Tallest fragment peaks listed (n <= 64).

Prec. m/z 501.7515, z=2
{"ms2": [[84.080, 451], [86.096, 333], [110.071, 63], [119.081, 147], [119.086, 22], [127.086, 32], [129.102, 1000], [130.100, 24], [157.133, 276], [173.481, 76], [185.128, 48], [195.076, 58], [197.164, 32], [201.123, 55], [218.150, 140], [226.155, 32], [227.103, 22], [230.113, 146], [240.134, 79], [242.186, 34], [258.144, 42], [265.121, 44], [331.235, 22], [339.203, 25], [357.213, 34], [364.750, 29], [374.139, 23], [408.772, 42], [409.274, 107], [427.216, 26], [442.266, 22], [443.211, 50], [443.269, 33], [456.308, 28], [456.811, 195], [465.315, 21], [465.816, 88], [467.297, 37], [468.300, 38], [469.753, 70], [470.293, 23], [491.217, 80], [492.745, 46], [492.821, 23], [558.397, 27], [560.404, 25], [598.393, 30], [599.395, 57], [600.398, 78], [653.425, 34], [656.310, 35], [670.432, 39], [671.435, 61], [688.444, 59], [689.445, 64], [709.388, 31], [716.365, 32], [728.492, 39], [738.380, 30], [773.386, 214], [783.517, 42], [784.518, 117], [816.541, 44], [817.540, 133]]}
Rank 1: TQGPKPEM[Oxidation]V (confidence 90%)
PTMs: oxidation on M8
Mass error: +3.3 ppm
Intensity explained: 24%
Bond coverage: 5 of 8
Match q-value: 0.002
Taxon: Homo sapiens
Peak labels: 265.12 (y2) | 491.22 (y4) | 716.37 (y6) | 773.39 (y7) | 230.11 (b2) | 738.38 (b7) | 443.21 (b8^2) | 201.12 (y2-64) | 427.22 (y4-64) | 709.39 (y7-64) | 469.75 (precursor-64^2) | 492.75 (precursor-18^2) | 84.08 (immonium K-17)

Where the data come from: The sample comes from Homo sapiens. Sample conditions: run type: fraction series; strain: SK-N-MC expressing HLA-A*02:01; material: cells; health: Ewing sarcoma; treatment: interferon gamma; dose: 100 IU/mL; time: 24 h; extract: HLA class I peptides (bb7.2 immunoprecipitation); fraction: 2. There was no protease digestion in this experiment. Precursors were fragmented using HCD; instrument: Orbitrap Fusion.